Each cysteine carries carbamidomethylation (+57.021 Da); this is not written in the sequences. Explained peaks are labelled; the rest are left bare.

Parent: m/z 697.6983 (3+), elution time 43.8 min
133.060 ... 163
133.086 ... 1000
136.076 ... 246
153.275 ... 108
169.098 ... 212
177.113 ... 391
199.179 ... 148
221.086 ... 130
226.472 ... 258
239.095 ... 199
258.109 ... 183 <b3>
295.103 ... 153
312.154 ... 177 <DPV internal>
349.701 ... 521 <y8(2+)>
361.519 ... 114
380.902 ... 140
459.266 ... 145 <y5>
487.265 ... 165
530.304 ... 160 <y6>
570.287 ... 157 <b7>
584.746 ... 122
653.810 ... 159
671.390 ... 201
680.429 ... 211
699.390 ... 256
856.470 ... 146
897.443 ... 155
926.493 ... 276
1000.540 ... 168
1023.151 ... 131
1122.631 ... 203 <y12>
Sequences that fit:
- ADAVAAAVGGADPVDIPAAGAVGR (prob. 0.90)
Modified residues: none; Molecular formula: C89H147N27O31; Calculated mass: 2090.0756 Da; Explained intensity: 23%; Cleavages seen: 6 of 23; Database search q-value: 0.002; Neutral mass: 2090.073 Da; Order not shown by the fragments: A1-A3, V4-A7, V8-D12, P13-I16, P17-A18, G20-R24

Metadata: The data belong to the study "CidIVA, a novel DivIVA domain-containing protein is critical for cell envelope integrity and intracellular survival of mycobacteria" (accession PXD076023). Sample conditions: organism: Mycobacterium smegmatis; material: cell lysate immunoprecipitate; treatment: anti-FLAG pull-down; time: 12 h growth. Enzyme used for proteolysis: trypsin. Tandem mass spectra were obtained on orbitrap by means of HCD fragmentation.